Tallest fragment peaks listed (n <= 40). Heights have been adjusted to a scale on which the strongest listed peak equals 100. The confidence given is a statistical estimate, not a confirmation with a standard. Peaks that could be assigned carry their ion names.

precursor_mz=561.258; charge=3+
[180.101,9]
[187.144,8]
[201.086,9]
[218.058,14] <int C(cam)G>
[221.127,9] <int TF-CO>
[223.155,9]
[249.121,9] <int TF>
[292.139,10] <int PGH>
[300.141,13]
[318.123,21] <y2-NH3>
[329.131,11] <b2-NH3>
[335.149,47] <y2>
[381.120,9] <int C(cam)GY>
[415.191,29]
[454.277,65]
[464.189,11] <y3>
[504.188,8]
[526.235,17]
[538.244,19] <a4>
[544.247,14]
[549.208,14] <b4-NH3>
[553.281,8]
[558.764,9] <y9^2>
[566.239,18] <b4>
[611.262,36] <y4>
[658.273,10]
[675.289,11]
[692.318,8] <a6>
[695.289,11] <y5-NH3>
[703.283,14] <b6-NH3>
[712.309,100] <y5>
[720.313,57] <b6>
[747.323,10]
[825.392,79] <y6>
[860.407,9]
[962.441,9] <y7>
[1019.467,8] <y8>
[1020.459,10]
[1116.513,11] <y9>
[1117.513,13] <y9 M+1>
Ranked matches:
1) (cam)-KC(cam)GYPGHLTFEC(cam)R | 0.50
2) K(cam)C(cam)GYPGHLTFEC(cam)R | 0.25
3) none of these | 0.25
The site of the modification is ambiguous.
Measured neutral mass: 1680.752 Da

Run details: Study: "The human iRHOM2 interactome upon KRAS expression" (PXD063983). Taxon: Homo sapiens. Experimental condition: material: cells (anti-HA immunoprecipitate); genotype: HA-iRhom2 wild type; treatment: GFP control; medium: DMEM high glucose with 10% FBS; extract: anti-HA pull-down, on-bead tryptic digest. Protease for the digest: trypsin. The spectra come from Q Exactive, and fragmentation was by HCD.